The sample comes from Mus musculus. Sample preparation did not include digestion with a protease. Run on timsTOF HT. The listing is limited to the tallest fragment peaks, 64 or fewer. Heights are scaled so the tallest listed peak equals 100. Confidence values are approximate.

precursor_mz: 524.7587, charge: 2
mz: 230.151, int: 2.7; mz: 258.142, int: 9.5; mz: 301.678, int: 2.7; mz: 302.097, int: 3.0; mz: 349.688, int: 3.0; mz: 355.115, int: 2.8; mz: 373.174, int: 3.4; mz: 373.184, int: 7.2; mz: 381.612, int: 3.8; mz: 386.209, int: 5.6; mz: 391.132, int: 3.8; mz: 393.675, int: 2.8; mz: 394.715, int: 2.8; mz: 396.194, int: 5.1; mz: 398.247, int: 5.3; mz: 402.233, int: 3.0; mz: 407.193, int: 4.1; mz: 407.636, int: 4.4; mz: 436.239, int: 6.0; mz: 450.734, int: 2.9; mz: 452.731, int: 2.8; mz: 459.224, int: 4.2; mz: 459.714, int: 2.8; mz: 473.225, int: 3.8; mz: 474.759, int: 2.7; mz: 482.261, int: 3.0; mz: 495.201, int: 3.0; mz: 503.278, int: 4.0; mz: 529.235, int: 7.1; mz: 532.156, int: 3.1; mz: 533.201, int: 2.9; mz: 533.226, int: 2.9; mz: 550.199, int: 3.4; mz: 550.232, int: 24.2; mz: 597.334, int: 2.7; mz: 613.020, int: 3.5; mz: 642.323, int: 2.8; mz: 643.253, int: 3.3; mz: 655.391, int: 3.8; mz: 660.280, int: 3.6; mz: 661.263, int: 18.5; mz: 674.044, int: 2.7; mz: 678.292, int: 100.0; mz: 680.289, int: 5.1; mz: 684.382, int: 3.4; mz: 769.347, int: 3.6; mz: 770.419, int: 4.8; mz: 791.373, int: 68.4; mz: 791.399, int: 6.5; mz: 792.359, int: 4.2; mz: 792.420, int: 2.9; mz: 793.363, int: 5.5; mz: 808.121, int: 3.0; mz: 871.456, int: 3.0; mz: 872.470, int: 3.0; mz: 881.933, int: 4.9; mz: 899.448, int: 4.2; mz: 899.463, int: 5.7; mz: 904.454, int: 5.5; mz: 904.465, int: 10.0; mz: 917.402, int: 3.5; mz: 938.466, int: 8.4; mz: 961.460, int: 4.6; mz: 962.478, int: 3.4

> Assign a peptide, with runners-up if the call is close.
SGLLQRDEM (firm, 99%)

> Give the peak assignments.
678.292 y5, 791.373 y6, 550.232 y4, 661.263 y5-17, 258.142 b3, 529.235 int. QRDE, 899.463 b8, 904.454 y7, 396.194 y6^2, 770.419 b7, 655.391 b6, 660.280 y5-18, 482.261 b5-17, 533.201 y4-17, 452.731 y7^2, 230.151 a3

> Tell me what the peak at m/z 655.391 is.
The ion at m/z 655.391 is b6, corresponding to the first 6 residues (SGLLQR), charge 1+.

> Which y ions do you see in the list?
y4, y5, y6 and y7.